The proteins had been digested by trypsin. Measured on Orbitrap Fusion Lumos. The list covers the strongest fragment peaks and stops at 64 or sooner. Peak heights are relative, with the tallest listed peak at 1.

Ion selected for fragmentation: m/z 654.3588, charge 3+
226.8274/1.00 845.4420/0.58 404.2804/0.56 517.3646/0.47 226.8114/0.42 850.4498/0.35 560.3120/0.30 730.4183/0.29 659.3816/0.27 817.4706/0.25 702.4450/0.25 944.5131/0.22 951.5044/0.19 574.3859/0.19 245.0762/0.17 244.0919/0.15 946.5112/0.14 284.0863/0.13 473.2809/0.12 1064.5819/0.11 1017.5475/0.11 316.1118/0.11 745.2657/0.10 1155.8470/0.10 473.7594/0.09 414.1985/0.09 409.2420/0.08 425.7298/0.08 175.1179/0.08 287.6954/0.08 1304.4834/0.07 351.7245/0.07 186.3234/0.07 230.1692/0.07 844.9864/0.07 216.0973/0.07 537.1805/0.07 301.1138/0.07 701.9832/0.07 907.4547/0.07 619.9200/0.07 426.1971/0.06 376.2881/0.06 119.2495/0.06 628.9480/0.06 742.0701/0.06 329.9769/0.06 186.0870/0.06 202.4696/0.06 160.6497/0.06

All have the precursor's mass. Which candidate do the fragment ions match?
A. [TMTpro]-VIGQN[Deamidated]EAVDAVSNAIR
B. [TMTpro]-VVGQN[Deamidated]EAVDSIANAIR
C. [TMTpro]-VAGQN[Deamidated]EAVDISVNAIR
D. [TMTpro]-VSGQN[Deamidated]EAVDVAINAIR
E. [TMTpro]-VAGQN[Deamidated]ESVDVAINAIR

Pick A, [TMTpro]-VIGQN[Deamidated]EAVDAVSNAIR.

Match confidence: very high
Matched peaks: y1 = 175.1179 | internal GQ = 186.0870 | internal QN[Deamidated]-28 = 216.0973 | internal QN[Deamidated] = 244.0919 | internal N[Deamidated]E = 245.0762 | internal GQN[Deamidated] = 301.1138 | internal N[Deamidated]EA = 316.1118 | a1 = 376.2881 | b1 = 404.2804 | internal IGQN[Deamidated] = 414.1985 | y4 = 473.2809 | b2 = 517.3646 | y5 = 560.3120 | b3 = 574.3859 | y6 = 659.3816 | b4 = 702.4450 | y7 = 730.4183 | b5 = 817.4706 | y8 = 845.4420 | y9 = 944.5131 | b6 = 946.5112 | b7 = 1017.5475